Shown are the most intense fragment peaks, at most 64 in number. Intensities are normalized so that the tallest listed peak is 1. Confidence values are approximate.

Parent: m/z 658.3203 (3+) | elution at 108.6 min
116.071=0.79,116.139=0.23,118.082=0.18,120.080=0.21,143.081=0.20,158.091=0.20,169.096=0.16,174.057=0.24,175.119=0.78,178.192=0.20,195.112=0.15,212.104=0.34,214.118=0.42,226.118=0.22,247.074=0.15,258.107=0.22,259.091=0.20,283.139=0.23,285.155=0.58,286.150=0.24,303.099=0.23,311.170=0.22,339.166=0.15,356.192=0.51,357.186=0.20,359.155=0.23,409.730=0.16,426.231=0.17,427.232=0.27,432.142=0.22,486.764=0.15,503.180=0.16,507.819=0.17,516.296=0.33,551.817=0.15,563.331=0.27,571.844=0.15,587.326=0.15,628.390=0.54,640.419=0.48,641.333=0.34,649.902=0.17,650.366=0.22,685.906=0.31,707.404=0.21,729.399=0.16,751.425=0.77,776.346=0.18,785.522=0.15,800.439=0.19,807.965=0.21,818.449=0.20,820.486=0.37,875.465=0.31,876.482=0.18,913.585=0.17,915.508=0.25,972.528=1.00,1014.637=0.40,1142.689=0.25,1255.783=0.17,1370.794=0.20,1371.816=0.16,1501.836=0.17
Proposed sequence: (ac)-MEEAEGVAAAPGPASGLAFR
Conf.: 0.99
Next best: -
Theoretical neutral mass: 1971.9360 Da; Mass error: +1.5 ppm; Matched intensity: 33%; Taxon: Mus musculus; Neutral mass: 1971.939 Da; Order taken from the database: E5-A10, P13-A14, G16-F19
Labelled peaks:
116.071=0.79 [?],116.139=0.23 [?],118.082=0.18 [?],120.080=0.21 [immonium F],143.081=0.20 [?],158.091=0.20 [y(1)-17],169.096=0.16 [?],174.057=0.24 [b(1)],175.119=0.78 [y(1)],178.192=0.20 [?],195.112=0.15 [?],212.104=0.34 [?],214.118=0.42 [int. AAA],226.118=0.22 [int. APG],247.074=0.15 [?],258.107=0.22 [int. AEG],259.091=0.20 [?],283.139=0.23 [?],285.155=0.58 [?],286.150=0.24 [?],303.099=0.23 [b(2)],311.170=0.22 [int. AAAP],339.166=0.15 [?],356.192=0.51 [?],357.186=0.20 [?],359.155=0.23 [?],409.730=0.16 [y(8)^2+],426.231=0.17 [int. PASGL],427.232=0.27 [?],432.142=0.22 [b(3)],486.764=0.15 [y(10)^2+],503.180=0.16 [b(4)],507.819=0.17 [?],516.296=0.33 [?],551.817=0.15 [?],563.331=0.27 [y(5)],571.844=0.15 [?],587.326=0.15 [?],628.390=0.54 [?],640.419=0.48 [?],641.333=0.34 [?],649.902=0.17 [?],650.366=0.22 [y(6)],685.906=0.31 [?],707.404=0.21 [?],729.399=0.16 [?],751.425=0.77 [?],776.346=0.18 [?],785.522=0.15 [?],800.439=0.19 [y(8)-18],807.965=0.21 [?],818.449=0.20 [y(8)],820.486=0.37 [?],875.465=0.31 [y(9)],876.482=0.18 [?],913.585=0.17 [?],915.508=0.25 [?],972.528=1.00 [y(10)],1014.637=0.40 [?],1142.689=0.25 [?],1255.783=0.17 [?],1370.794=0.20 [?],1371.816=0.16 [?],1501.836=0.17 [?]

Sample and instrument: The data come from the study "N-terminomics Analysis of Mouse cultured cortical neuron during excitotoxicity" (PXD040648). Taxonomy: Mus musculus. The study asks which neuronal proteins are proteolytically processed during glutamate-induced excitotoxicity, using N-terminomics (TAILS) on cultured mouse cortical neurons. Untreated neurons and neurons treated with 100 µM glutamate, with or without 20 µM calpeptin, for 30 or 240 min were differentially dimethyl-labelled and combined 1:1, in three biological replicates. These runs appear to be fractions of a calpeptin plus glutamate, 240 min, replicate 3 mix. Recorded for this sample: strain: C57BL/6; material: primary cortical neurons (embryonic, 7 days in vitro); medium: neurobasal medium with B27; extract: N-terminal peptide enrichment (TAILS); fraction: fraction 1. The digest was prepared with trypsin. Instrument: LTQ Orbitrap (fragmentation by HCD).